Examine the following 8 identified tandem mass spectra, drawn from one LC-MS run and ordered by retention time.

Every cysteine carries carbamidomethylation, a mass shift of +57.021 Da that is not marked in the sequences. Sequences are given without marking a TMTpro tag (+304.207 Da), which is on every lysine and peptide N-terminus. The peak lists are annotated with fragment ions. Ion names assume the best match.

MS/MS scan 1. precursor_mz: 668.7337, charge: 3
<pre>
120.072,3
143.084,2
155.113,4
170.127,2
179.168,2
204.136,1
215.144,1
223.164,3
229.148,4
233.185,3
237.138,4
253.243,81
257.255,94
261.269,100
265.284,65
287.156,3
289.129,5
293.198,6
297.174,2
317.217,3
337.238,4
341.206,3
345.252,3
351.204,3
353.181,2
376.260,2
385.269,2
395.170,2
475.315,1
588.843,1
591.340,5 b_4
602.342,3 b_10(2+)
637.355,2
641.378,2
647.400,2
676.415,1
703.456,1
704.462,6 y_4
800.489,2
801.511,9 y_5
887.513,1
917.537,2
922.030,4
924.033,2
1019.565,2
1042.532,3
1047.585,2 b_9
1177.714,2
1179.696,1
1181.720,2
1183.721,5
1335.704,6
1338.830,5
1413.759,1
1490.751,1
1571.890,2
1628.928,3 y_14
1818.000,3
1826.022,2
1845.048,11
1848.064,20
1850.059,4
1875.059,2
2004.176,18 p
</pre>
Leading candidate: AAGSIGSAQRPPVGK
Estimated probability: 90%
Runners-up: none in contention

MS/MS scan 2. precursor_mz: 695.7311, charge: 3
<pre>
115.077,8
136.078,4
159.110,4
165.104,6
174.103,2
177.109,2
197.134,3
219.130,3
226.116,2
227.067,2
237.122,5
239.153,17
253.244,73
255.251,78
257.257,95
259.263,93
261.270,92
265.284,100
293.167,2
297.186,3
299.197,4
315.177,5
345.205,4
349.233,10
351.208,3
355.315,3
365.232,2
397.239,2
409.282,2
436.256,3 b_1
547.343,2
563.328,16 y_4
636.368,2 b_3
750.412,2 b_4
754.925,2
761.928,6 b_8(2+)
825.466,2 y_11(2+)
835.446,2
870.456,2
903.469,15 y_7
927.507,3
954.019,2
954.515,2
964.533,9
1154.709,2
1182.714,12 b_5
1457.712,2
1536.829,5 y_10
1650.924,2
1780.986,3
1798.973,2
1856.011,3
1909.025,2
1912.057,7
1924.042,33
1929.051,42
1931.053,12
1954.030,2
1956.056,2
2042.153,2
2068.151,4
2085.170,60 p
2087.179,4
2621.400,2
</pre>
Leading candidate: MLSNKPQDFQIR
Estimated probability: 90%
Runners-up: none in contention

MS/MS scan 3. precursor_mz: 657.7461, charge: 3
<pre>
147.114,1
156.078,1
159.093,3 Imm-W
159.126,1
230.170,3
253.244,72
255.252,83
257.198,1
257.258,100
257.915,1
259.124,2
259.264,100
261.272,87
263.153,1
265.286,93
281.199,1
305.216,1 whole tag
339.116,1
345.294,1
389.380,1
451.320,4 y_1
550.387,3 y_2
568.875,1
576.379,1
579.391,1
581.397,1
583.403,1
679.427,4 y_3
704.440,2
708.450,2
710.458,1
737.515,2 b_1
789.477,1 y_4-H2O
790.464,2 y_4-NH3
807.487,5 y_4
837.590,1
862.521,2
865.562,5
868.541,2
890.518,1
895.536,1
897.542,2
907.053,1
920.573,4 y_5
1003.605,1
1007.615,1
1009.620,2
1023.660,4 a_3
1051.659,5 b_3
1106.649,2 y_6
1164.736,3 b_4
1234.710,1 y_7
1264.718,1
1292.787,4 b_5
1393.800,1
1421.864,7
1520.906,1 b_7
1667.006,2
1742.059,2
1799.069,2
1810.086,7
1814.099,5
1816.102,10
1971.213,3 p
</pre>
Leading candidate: KQWLQEVK
Estimated probability: 90%
Runners-up: none in contention

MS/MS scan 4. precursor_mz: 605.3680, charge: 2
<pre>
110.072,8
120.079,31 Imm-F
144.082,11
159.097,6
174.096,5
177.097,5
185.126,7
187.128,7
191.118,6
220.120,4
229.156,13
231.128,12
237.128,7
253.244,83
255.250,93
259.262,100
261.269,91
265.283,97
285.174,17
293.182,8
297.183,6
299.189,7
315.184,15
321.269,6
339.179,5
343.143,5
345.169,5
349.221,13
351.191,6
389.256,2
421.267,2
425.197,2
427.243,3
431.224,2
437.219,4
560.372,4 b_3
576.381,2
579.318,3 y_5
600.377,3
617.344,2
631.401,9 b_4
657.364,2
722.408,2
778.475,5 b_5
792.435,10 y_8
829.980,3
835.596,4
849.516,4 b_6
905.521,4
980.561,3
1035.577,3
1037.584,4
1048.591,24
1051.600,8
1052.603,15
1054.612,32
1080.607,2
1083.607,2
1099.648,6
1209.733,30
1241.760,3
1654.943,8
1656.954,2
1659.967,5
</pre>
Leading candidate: LAAAFAVSR
Estimated probability: 90%
Runners-up: none in contention

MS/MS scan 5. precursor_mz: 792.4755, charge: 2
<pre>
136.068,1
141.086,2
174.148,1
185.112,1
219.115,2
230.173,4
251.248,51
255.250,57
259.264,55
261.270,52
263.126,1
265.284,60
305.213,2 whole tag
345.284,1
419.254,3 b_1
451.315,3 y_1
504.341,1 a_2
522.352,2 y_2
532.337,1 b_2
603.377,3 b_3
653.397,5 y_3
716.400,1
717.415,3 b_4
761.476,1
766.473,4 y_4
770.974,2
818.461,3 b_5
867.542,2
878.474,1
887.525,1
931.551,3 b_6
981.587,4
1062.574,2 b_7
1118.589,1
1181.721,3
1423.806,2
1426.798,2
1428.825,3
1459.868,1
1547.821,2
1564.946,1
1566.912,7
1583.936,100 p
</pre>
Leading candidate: NIANTLMAK
Estimated probability: 90%
Runners-up: none in contention

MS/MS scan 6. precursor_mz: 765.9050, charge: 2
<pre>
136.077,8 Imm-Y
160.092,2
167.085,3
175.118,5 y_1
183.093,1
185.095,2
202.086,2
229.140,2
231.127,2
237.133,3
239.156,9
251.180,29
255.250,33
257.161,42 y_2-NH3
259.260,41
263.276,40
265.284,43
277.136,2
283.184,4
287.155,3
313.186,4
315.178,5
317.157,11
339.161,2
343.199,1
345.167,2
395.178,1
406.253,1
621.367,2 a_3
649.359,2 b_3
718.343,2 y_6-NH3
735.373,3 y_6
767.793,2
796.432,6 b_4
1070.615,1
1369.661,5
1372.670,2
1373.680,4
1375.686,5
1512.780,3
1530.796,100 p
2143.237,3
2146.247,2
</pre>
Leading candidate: TGWFPSNYVR
Estimated probability: 90%
Runners-up: none in contention

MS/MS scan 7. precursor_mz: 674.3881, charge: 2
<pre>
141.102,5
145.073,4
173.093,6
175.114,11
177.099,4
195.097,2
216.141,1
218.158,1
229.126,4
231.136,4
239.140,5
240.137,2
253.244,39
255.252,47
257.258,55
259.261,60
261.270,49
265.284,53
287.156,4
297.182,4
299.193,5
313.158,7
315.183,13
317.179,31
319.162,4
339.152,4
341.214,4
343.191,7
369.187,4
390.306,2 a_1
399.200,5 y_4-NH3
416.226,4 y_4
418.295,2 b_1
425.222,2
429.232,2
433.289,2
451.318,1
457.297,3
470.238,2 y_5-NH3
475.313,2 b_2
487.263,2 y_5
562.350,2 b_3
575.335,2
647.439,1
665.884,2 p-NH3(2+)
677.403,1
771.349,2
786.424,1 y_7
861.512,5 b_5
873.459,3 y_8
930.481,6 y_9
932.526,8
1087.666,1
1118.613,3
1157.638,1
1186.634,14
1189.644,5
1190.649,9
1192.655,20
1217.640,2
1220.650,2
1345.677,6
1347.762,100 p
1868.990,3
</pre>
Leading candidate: LGSLWAPSGR
Estimated probability: 90%
Runners-up: none in contention

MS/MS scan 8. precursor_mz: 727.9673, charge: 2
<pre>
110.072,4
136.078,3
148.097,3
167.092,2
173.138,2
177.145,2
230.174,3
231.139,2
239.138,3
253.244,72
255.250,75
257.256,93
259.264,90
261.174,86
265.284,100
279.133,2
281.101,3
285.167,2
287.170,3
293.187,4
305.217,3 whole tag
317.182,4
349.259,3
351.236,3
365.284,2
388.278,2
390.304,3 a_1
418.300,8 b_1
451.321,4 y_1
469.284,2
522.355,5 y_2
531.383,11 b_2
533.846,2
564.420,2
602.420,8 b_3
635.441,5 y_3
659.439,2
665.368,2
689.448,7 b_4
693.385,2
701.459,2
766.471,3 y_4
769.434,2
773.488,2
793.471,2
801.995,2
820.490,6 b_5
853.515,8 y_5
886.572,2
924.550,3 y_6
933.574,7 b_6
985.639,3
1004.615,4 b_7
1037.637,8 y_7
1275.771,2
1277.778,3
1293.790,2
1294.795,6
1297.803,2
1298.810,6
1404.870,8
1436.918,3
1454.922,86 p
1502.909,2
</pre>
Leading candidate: LLASMLAK
Estimated probability: 90%
Runners-up: none in contention

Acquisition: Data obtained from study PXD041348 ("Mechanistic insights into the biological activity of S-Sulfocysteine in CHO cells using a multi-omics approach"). This one is from Cricetulus griseus. The sample: run type: fraction series; strain: CHO-K1 GS; material: cells; extract: tryptic peptides, high pH reversed-phase fraction; fraction: fraction 4. Enzyme used for proteolysis: trypsin. Source instrument: timsTOF Pro.